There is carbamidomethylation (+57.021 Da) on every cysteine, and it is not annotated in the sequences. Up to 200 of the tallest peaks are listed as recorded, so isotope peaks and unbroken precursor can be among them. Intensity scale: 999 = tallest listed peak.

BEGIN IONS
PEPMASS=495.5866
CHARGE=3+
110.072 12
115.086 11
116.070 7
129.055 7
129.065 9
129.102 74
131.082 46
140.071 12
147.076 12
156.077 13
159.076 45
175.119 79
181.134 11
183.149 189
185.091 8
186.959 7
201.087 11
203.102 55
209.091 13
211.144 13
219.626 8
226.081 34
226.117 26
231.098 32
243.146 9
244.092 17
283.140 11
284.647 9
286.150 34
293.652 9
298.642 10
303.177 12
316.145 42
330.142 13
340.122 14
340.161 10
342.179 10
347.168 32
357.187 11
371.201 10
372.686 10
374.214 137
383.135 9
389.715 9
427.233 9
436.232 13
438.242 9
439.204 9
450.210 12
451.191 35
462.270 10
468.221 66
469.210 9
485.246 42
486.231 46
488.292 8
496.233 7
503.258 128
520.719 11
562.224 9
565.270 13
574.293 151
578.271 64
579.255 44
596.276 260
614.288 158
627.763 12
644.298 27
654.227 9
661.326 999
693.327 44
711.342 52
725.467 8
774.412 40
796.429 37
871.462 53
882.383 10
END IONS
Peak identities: {"131.082": "int SA-CO", "159.076": "int SA", "175.119": "y1+", "183.149": "int PI-CO", "201.087": "int AE", "211.144": "int PI", "226.081": "b2-H2O+", "226.117": "int QP", "243.146": "int NK", "244.092": "b2+", "286.150": "y2-NH3+", "298.642": "b5-H2O++", "303.177": "y2+", "330.142": "a3+", "340.122": "b3-H2O+", "347.168": "b6-H2O++", "357.187": "y3-NH3+", "371.201": "int NKQ", "374.214": "y3+", "427.233": "y8-H2O++", "436.232": "y8++", "468.221": "b4-H2O+", "485.246": "y4-H2O+", "486.231": "b4+", "503.258": "y4+", "574.293": "y5+", "596.276": "b5-H2O+", "614.288": "b5+", "644.298": "y6-NH3+", "661.326": "y6+", "693.327": "b6-H2O+", "711.342": "b6+", "774.412": "y7+", "871.462": "y8+"}
Sequence: ENNKQPISAEAQR [0.99]
Elemental formula: C60H101N21O23; Calculated monoisotopic mass: 1483.7379 Da; Error: +0.0 ppm; Intensity explained: 80%; From protein: Peptidase M3A/M3B catalytic domain-containing protein (NEMVEDRAFT_v1g178888, A7RJZ8); Species: Nematostella vectensis; Measured neutral mass: 1483.738 Da; Order not shown by the fragments: E1-N2, N3-K4

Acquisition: The specimen is from Nematostella vectensis. Cleaved with trypsin. The instrument used was Q Exactive. Processing: isotope clusters collapsed and converted to charge 1; other peaks left as measured.